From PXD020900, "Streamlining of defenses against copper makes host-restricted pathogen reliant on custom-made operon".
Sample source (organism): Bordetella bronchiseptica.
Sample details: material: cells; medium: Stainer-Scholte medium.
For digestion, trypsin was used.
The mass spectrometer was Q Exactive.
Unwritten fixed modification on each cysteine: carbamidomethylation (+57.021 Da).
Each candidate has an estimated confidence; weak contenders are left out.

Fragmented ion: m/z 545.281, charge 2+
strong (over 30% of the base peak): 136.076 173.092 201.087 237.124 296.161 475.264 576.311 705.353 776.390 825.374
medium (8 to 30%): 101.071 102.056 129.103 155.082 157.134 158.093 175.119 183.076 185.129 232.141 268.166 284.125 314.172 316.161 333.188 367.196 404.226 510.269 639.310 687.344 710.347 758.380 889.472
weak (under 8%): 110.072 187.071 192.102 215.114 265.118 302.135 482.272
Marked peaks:
175.119: y1
232.141: y2
333.188: y3
404.226: y4
475.264: y5
576.311: y6
705.353: y7
776.390: y8
889.472: y9
201.087: b2
314.172: b3
158.093: y1-NH3
215.114: y2-NH3
316.161: y3-NH3
687.344: y7-H2O
758.380: y8-H2O
183.076: b2-H2O
296.161: b3-H2O
367.196: b4-H2O
102.056: a1
173.092: a2
157.134: internal AL-CO
185.129: internal AL
284.125: internal AET-H2O
302.135: internal AET
Peptide call: EALAETAATGR
Confidence: 99%
Mods: none
Molecular formula: C44H76N14O18
Intensity explained: 72%
Backbone bonds with an ion: 9 of 10
Taxon: Bordetella bronchiseptica
Neutral mass: 1088.547 Da